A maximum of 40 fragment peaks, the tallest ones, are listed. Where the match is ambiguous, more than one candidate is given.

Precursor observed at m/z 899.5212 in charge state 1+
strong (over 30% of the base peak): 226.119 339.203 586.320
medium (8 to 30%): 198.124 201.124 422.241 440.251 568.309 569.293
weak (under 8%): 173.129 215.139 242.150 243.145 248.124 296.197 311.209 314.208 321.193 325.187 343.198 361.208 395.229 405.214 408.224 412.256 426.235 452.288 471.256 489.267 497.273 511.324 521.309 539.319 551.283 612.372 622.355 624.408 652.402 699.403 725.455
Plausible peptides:
  SLLPQLTGA (99%)
Elemental formula: C40H70N10O13
Theoretical neutral mass: 898.5124 Da
Explained intensity: 57%
From protein: Nck-associated protein 1-like (NCKAP1L, P55160)
Position in protein: 893-901
Neutral mass: 898.514 Da
Annotated peaks: 339.203 [internal LPQ] | 586.320 [y6] | 440.251 [internal PQLT] | 568.309 [y6-H2O] | 201.124 [b2] | 569.293 [y6-NH3] | 343.198 [y4-H2O] | 539.319 [b5] | 361.208 [y4] | 173.129 [a2] | 521.309 [b5-H2O] | 624.408 [a6] | 497.273 [internal PQLTG] | 314.208 [b3] | 699.403 [y7] | 452.288 [internal LLPQ] | 471.256 [y5-H2O] | 248.124 [y3] | 652.402 [b6] | 489.267 [y5] | 511.324 [a5]

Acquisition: Sample source (organism): Homo sapiens. HLA-I complexes from SK-N-MC/HLA-A*02:01 cells were immunoprecipitated (bb7.2 then w6/32) and acid-eluted. Peptides were fractionated on monolithic C18 RP-HPLC into pools, then analysed label-free on an Orbitrap Fusion. The sample: run type: fraction series; strain: SK-N-MC expressing HLA-A*02:01; material: cells; health: Ewing sarcoma; treatment: untreated; extract: HLA class I peptides (bb7.2 immunoprecipitation); fraction: 3. Prep note: protease digestion skipped. Instrument for these spectra: Orbitrap Fusion.